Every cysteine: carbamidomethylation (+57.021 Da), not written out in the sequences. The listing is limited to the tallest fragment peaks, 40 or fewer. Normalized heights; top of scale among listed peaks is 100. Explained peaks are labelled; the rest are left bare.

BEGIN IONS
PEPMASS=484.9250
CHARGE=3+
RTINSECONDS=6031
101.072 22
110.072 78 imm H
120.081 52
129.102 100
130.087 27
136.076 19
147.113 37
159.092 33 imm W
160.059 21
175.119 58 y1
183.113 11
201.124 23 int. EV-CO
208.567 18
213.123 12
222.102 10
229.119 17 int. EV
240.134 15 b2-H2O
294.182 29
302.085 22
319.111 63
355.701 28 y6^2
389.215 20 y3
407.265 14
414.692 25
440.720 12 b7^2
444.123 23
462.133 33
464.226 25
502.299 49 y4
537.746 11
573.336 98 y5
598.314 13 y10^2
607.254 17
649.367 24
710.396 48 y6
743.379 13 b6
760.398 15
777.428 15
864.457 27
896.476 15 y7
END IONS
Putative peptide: KEVEAWHALVDR
Reliability: firm
Mods: none | Formula: C65H101N19O19 | Error: +0.7 ppm | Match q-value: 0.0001 | From protein: Small ribosomal subunit protein bS6 (rpsF, P56013) | Protein positions: 97-108 | Taxon: Helicobacter pylori

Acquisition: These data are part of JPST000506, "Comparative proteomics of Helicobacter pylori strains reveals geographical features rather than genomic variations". Experimental condition: organism: Helicobacter pylori. The proteins were cleaved with trypsin.